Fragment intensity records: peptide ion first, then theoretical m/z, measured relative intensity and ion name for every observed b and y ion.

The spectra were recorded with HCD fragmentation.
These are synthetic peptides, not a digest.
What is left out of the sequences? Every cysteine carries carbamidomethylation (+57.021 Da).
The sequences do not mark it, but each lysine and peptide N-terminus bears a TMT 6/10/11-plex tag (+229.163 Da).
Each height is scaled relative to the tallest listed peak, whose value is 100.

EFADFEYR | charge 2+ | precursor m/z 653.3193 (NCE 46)
175.12[68] y1
338.18[63] y2
359.21[42] b1
467.22[3] y3
506.28[27] b2
577.32[17] b3
614.29[34] y4
692.35[100] b4
729.32[3] y5
800.36[3] y6
839.41[8] b5
947.43[4] y7
968.46[2] b6

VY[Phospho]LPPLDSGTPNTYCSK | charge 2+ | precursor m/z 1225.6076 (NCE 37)
329.24[54] b1
376.28[22] y1
463.31[20] y2
572.27[100] b2
623.34[25] y3
685.35[73] b3
782.41[10] b4
786.40[15] y4
883.44[18] y14^2
887.45[12] y5
992.54[4] b6
1001.49[4] y6
1098.55[50] y7
1107.57[12] b7
1194.60[3] b8
1199.59[4] y8
1256.61[7] y9
1343.65[19] y10
1458.67[6] y11
1571.76[3] y12
1668.81[8] y13
1765.86[21] y14
1878.95[2] y15

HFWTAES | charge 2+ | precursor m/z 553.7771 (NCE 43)
106.05[15] y1
235.09[1] y2
367.23[100] b1
401.22[14] b4^2
436.73[2] b5^2
514.30[66] b2
700.38[13] b3
801.42[6] b4
872.46[2] b5

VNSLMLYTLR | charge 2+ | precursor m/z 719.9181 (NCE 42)
175.12[100] y1
288.20[17] y2
329.24[35] b1
389.25[10] y3
443.28[20] b2
530.31[46] b3
552.31[10] y4
643.40[77] b4
665.40[7] y5
774.44[91] b5
796.44[9] y6
887.52[39] b6
909.52[6] y7
996.55[11] y8
1050.59[8] b7
1110.60[18] y9
1151.63[3] b8

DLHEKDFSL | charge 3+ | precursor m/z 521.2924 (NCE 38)
110.07[78] imm. H
132.10[12] y1
219.13[17] y2
298.17[66] b3^2
345.20[95] b1
362.70[37] b4^2
458.28[100] b2
484.27[2] y6^2
541.32[12] b5^2
552.80[5] y7^2
595.34[24] b3
598.84[59] b6^2
672.37[5] b7^2
715.89[2] b8^2
724.38[7] b4
838.49[10] y5
967.53[10] y6

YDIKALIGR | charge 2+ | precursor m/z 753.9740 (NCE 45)
175.12[42] y1
232.14[16] y2
345.22[9] y3
393.23[16] b1
458.31[9] y4
489.80[15] b4^2
500.35[8] y7^2
508.26[100] b2
525.32[20] b5^2
529.35[12] y5
581.87[10] b6^2
621.34[22] b3
886.60[6] y6
978.60[17] b4
999.69[31] y7
1049.64[8] b5
1114.71[8] y8
1162.72[3] b6

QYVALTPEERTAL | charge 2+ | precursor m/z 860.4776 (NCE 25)
358.23[77] b1
460.29[26] y4
521.29[53] b2
589.33[86] y5
620.36[67] b3
691.40[44] b4
708.89[49] b10^2
759.41[24] b11^2
794.93[41] b12^2
804.48[89] b5
815.43[67] y7
905.53[100] b6
916.47[53] y8
1029.56[26] y9
1100.59[53] y10
1131.62[40] b8
1199.66[38] y11
1260.67[13] b9
1362.73[39] y12